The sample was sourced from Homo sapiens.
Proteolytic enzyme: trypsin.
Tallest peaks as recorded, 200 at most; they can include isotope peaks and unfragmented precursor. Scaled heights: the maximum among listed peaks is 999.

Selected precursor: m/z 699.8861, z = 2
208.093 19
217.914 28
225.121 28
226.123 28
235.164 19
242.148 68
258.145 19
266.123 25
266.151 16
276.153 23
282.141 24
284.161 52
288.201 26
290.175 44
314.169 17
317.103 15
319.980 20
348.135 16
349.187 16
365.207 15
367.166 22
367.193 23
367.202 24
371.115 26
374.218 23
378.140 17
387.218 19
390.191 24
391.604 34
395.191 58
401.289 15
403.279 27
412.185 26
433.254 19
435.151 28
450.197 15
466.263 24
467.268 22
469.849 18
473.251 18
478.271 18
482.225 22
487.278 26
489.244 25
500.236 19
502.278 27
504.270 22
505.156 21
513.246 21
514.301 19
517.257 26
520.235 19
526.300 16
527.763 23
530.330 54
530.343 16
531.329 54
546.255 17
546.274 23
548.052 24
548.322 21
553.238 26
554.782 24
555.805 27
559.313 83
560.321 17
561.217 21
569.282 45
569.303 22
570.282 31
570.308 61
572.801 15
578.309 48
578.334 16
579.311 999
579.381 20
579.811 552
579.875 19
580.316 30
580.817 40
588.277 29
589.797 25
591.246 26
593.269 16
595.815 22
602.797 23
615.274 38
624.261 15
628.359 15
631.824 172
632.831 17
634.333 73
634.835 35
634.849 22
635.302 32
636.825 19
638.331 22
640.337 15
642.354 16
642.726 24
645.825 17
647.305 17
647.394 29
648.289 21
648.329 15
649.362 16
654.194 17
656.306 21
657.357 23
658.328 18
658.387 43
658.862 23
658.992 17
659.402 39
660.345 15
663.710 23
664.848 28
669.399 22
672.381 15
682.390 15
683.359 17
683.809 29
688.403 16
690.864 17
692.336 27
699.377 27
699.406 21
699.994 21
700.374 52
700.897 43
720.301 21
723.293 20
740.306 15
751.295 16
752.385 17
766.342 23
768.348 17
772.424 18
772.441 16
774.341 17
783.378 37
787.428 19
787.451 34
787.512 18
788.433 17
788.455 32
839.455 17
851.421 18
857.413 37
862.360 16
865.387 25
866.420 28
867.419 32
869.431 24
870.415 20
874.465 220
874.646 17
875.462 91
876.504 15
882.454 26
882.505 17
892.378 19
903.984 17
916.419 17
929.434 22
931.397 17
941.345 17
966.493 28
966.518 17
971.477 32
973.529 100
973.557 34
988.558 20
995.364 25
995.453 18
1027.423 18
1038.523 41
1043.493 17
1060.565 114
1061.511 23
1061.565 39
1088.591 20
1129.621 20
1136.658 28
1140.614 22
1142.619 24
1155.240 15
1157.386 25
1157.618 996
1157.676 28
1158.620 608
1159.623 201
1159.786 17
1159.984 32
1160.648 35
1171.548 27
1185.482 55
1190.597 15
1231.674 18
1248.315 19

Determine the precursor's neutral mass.
1397.758 Da, i.e. (m/z − 1.00728) × 2.

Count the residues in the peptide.
12 residues in total.

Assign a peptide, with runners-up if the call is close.
LQPSVSEQELLR, 0.99

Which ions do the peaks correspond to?
288.201 [y2] | 401.289 [y3] | 530.330 [y4] | 658.387 [y5] | 787.428 [y6] | 874.465 [y7] | 973.529 [y8] | 487.278 [y8(2+)] | 1060.565 [y9] | 1157.618 [y10] | 579.311 [y10(2+)] | 242.148 [b2] | 869.431 [b8] | 478.271 [y8-H2O(2+)] | 570.308 [y10-H2O(2+)] | 634.333 [y11-H2O(2+)] | 225.121 [b2-NH3] | 851.421 [b8-H2O] | 690.864 [parent-H2O(2+)] | 266.151 [int PSV-H2O] | 284.161 [int PSV] | 500.236 [int EQEL] | 579.811 [y10(2+) M+1] | 580.316 [y10(2+) M+2] | 580.817 [y10(2+) M+3] | 634.835 [y11-H2O(2+) M+1] | 788.433 [y6 M+1] | 875.462 [y7 M+1] | 1061.565 [y9 M+1] | 1158.620 [y10 M+1] | 1159.623 [y10 M+2]

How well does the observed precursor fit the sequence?
Calc. m/z 699.8830, error +4.4 ppm.

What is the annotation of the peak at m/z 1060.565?
Ion: y9. m/z: 1060.565. Corresponds to the last 9 residues (SVSEQELLR), charge 1+.

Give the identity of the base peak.
The ion at m/z 579.311 is y10(2+), corresponding to the last 10 residues (PSVSEQELLR), charge 2+.

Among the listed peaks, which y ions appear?
y2, y3, y4, y5, y6, y7, y8, y9 and y10.